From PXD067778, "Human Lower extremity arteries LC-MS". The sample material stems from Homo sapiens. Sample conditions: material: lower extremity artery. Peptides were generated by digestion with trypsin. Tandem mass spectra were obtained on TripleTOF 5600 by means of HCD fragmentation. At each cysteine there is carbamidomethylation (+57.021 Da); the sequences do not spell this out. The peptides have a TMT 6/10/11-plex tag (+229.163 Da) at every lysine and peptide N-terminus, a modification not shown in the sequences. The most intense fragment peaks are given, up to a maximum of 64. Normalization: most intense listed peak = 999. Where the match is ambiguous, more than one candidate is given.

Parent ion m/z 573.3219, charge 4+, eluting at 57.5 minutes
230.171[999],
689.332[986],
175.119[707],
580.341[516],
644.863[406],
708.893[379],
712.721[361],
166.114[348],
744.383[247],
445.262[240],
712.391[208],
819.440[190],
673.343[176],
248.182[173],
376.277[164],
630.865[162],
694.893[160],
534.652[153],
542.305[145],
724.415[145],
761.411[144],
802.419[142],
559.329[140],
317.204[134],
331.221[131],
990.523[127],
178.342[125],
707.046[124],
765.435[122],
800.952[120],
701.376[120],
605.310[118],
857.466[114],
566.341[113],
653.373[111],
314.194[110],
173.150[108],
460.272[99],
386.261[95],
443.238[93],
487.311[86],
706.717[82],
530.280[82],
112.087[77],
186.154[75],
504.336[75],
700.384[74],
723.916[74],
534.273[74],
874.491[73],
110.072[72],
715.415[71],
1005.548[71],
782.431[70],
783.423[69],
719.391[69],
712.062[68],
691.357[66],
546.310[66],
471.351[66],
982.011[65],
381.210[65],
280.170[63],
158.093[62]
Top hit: SQEDLKEQLAMVERR - confident, 99%
Mods: only the fixed ones
Chemical formula: C91[13C]8H170N26[15N]2O31S
Cleavages seen: 12 of 14
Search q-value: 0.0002
Observed mass: 2289.258 Da
Fragment ions:
112.087 R-NH3 immonium
158.093 y_1-NH3+
166.114 y_2++
175.119 y_1+
230.171 intact tag
280.170 y_4++
314.194 y_2-NH3+
317.204 b_1+
331.221 y_2+
381.210 y_6++
443.238 y_3-NH3+
445.262 b_2+
471.351 internal LK
487.311 internal KE
534.652 y_11+++
542.305 y_4-NH3+
546.310 a_3+
559.329 y_4+
580.341 b_6++
644.863 b_7++
673.343 y_5-NH3+
689.332 b_4+
700.384 b_8-NH3++
708.893 b_8++
744.383 y_6-NH3+
761.411 y_6+
765.435 b_9++
800.952 b_10++
802.419 b_5+
857.466 y_7-NH3+
874.491 y_7+